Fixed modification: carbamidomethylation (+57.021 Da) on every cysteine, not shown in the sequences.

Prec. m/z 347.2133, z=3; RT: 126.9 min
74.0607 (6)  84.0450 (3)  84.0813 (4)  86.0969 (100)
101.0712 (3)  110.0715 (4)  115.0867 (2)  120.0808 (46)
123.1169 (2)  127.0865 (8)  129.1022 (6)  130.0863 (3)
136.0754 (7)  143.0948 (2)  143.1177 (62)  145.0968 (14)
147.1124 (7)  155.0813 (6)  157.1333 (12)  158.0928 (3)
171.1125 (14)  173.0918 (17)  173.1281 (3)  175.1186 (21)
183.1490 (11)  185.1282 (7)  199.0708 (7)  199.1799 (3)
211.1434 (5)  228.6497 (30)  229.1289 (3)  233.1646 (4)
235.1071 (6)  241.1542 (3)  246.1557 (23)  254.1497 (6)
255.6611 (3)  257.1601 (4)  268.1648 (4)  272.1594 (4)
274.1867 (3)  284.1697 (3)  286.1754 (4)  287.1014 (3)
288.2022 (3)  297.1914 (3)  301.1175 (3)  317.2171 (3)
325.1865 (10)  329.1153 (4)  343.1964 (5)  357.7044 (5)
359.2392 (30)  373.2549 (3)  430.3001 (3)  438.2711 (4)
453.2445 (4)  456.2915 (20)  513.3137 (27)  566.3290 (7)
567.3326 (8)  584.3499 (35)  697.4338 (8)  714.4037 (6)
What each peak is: 175.1186 y1 +R, 246.1557 y2 +A, 359.2392 y3 +L, 456.2915 y4 +P, 228.6497 y4^2+, 513.3137 y5 +G, 257.1601 y5^2+, 697.4338 y7 +IA, 171.1125 b2 +GL, 272.1594 b3 +T, 343.1964 b4 +A, 158.0928 y1-NH3, 229.1289 y2-NH3, 254.1497 b3-H2O, 325.1865 b4-H2O, 438.2711 b5-H2O, 566.3290 b7-H2O, 143.1177 a2, 127.0865 int. GP-CO, 145.0968 int. TA-CO, 155.0813 int. GP, 157.1333 int. AI-CO, 173.0918 int. TA, 183.1490 int. PL-CO, 185.1282 int. AI, 211.1434 int. PL, 268.1648 int. GPL, 286.1754 int. LTA, 74.0607 immonium T, 86.0969 immonium L/I
Suggested sequence: GLTAIAGPLAR (high, 99%)
Calculated mass: 1038.6186 Da
Precursor error: -0.5 ppm
Share of listed intensity explained: 69%
Cleavages seen: 8 of 10
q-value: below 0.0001
Order taken from the database: G1-L2, I5-A6

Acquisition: Sample conditions: organism: Synechococcus; treatment: cyanophage infection. For digestion, trypsin was used. Instrument: Q Exactive; fragmentation: HCD.